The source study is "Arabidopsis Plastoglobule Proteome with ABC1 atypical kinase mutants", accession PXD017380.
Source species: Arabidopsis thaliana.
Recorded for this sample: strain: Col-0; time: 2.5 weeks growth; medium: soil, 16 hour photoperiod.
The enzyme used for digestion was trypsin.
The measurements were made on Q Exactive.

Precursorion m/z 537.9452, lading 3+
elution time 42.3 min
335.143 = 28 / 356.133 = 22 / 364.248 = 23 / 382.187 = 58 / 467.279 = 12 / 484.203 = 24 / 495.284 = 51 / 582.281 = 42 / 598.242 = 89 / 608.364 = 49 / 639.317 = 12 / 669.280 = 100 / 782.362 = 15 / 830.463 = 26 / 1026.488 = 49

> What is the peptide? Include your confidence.
M[Oxidation]HAQNAIMLHLLGF [very strong, 99%]

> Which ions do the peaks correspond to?
335.14 is b6++, 484.20 is b4, 582.28 is b10++, 598.24 is b5, 669.28 is b6, 782.36 is b7, 830.46 is y7, 1026.49 is b9

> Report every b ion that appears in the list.
b4, b5, b6, b7, b9 and b10.